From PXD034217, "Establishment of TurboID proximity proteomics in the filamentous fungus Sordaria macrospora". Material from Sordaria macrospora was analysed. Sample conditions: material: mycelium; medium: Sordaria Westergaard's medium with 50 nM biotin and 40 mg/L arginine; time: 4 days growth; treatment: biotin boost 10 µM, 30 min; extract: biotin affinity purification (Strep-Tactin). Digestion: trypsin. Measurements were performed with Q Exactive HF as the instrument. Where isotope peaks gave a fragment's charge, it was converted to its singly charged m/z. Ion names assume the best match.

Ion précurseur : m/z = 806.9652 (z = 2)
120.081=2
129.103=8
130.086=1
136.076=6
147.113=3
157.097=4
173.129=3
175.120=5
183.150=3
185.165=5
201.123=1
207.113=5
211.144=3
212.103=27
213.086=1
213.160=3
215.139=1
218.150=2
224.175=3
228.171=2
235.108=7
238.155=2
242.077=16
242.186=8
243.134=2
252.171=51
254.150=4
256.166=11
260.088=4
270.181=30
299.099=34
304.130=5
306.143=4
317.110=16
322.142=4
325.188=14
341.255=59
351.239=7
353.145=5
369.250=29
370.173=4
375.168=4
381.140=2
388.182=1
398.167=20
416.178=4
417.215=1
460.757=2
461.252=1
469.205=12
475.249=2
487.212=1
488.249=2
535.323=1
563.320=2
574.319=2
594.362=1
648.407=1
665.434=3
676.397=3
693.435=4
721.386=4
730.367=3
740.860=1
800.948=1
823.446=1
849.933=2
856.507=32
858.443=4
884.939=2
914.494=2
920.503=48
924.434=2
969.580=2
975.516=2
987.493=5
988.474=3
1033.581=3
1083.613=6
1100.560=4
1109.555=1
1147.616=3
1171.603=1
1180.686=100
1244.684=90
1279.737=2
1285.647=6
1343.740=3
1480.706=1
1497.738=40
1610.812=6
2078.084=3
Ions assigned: 175.120 [y1 +R] | 823.446 [y6] | 920.503 [y7 +P] | 460.757 [y7^2+] | 1033.581 [y8 +I] | 1147.616 [y9 +N] | 574.319 [y9^2+] | 1244.684 [y10 +P] | 1343.740 [y11 +V] | 157.097 [b1 +[+27.9949]-K] | 270.181 [b2 +L] | 369.250 [b3 +V] | 693.435 [b6 +PNI] | 856.507 [y7-CH4SO] | 1180.686 [y10-CH4SO] | 252.171 [b2-H2O] | 351.239 [b3-H2O] | 563.320 [b5-NH3] | 676.397 [b6-NH3] | 129.103 [a1] | 242.186 [a2] | 341.255 [a3] | 665.434 [a6] | 183.150 [int IP-CO] | 185.165 [int LV-CO] | 211.144 [int IP] | 212.103 [int PN] | 213.160 [int LV] | 325.188 [int PNI] | 120.081 [imm F]
Best candidate: [+27.9949]-KLVPNIPFQM[+15.9949]LLR - outside chance, 35% / K[+27.9949]LVPNIPFQM[+15.9949]LLR - outside chance, 35% / none of these - outside chance, 30%
The fragments leave the site open.
Precursor neutral mass: 1611.916 Da